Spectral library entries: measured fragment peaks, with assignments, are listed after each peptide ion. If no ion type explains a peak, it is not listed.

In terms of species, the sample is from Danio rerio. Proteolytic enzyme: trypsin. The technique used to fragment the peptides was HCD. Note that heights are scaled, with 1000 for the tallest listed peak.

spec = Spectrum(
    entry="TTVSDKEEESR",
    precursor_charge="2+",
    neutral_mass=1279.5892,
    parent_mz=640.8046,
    moz=np.array([173.129, 175.108, 175.119, 185.093, 187.108, 201.124, 203.103, 262.152, 284.161, 302.172, 331.162, 389.191, 391.194, 446.705, 481.216, 490.221, 520.237, 530.751, 539.755, 581.273, 590.280, 631.265, 631.797, 649.280, 777.375, 892.403, 961.423, 962.414, 979.435, 1019.455, 1060.492, 1061.479, 1078.504, 1179.555]),
    rel_int=np.array([82, 282, 74, 323, 53, 36, 376, 273, 224, 28, 31, 88, 73, 44, 53, 300, 157, 39, 370, 40, 167, 39, 108, 250, 397, 282, 64, 61, 1000, 27, 29, 40, 459, 30]),
    ion=["internal TV-28", "a2", "y1", "b2-18", "internal VS", "internal TV", "b2", "y2", "b3-18", "b3", "internal SDK", "y6^2", "y3", "y7^2", "y8-18^2", "y8^2", "y4", "y9-18^2", "y9^2", "y10-18^2", "y10^2", "y5-18", "prec-18^2", "y5", "y6", "y7", "y8-18", "y8-17", "y8", "b9", "y9-18", "y9-17", "y9", "y10"]
)
Confidence: firm, 99%

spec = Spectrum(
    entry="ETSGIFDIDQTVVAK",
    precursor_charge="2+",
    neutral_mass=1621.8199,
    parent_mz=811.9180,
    moz=np.array([201.124, 203.103, 213.087, 218.150, 231.098, 258.146, 300.119, 317.219, 357.141, 375.152, 416.288, 470.226, 517.335, 645.395, 760.421, 873.507, 988.534, 1135.603, 1248.689, 1305.717, 1392.746]),
    rel_int=np.array([68, 149, 170, 225, 121, 96, 138, 187, 299, 164, 99, 139, 99, 112, 289, 267, 459, 1000, 84, 108, 111]),
    ion=["y2-17", "a2", "b2-18", "y2", "b2", "internal SGI", "b3-18", "y3", "b4-18", "b4", "y4", "b5-18", "y5", "y6", "y7", "y8", "y9", "y10", "y11", "y12", "y13"]
)
Confidence: firm, 99%

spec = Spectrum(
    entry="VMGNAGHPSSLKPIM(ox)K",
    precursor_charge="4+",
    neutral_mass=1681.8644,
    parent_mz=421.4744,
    moz=np.array([203.122, 230.150, 231.117, 252.647, 266.126, 294.149, 358.181, 440.288, 476.796, 504.287, 508.796, 513.305, 605.836, 609.356, 632.386, 641.354, 694.888, 726.886, 919.533, 952.584, 1016.584]),
    rel_int=np.array([1000, 170, 129, 186, 340, 345, 117, 451, 156, 769, 296, 128, 108, 101, 111, 169, 211, 319, 123, 427, 653]),
    ion=["a2", "y2-64", "b2", "y4^2", "internal AGH", "y2", "internal PIM(ox)", "y4-64", "y9-64^2", "y4", "y9^2", "internal PSSLK", "y11^2", "y12-64^2", "y5", "y12^2", "y14-64^2", "y14^2", "y8", "y9-64", "y9"]
)
Confidence: firm, 99%